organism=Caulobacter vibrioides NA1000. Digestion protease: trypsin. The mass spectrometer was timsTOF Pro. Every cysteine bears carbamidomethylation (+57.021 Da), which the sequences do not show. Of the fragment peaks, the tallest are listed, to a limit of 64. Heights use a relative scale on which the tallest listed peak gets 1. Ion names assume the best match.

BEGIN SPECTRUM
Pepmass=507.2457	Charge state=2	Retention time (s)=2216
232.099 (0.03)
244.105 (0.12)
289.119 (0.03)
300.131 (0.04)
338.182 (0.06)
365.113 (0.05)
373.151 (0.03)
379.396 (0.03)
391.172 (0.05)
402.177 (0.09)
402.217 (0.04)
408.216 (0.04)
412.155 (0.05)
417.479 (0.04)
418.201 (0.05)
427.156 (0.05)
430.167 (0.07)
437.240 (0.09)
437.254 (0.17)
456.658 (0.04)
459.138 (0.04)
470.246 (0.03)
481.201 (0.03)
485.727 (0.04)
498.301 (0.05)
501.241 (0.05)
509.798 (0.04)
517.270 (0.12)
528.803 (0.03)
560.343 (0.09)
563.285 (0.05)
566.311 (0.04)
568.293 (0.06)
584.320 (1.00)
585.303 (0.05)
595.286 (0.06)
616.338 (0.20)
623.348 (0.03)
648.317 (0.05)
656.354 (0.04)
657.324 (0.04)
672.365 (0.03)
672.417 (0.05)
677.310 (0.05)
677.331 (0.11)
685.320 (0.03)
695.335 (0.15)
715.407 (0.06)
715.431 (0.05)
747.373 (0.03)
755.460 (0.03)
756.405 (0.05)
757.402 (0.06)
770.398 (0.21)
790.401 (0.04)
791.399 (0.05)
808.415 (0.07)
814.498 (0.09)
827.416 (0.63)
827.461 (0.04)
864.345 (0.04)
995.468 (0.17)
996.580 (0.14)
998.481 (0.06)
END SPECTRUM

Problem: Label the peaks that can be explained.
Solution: 338.182 y2, 373.151 internal EGW, 402.177 a4, 412.155 b4-18, 430.167 b4, 437.254 y3, 566.311 y4-18, 584.320 y4, 770.398 y5, 827.416 y6

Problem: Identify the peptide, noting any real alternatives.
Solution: GEGWFVYR
Match probability: 99%

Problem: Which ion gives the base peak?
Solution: The ion at m/z 584.320 is y4, corresponding to the last 4 residues (FVYR), charge 1+.